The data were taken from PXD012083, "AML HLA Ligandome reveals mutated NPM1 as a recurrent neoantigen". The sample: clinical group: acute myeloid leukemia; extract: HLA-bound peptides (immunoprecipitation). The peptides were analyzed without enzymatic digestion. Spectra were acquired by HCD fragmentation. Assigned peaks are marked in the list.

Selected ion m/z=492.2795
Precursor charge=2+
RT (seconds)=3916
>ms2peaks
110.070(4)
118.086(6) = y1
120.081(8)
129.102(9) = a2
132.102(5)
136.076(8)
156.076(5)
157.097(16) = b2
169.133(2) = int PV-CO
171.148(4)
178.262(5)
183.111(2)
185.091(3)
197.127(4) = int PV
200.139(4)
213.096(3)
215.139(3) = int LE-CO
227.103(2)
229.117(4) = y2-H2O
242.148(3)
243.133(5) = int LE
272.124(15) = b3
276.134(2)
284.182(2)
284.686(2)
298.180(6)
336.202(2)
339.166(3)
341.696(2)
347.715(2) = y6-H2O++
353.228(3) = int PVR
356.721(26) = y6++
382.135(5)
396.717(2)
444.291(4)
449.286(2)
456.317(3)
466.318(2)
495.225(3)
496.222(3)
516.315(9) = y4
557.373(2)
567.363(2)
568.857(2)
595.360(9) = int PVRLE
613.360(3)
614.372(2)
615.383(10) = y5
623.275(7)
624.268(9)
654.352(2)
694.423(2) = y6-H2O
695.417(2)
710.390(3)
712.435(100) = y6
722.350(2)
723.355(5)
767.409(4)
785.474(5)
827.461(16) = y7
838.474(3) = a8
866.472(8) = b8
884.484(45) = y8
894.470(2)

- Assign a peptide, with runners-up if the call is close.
  #1 VGDPVRLEV (0.99)

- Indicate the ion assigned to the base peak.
  The ion at m/z 712.435 is y6, corresponding to the last 6 residues (PVRLEV), charge 1+.

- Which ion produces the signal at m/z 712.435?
  m/z 712.435, ion y6, the last 6 residues (PVRLEV), charge 1+.

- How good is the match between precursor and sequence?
  By calculation the m/z is 492.2796, which means an error of -0.3 ppm.

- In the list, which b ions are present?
  b2, b3 and b8.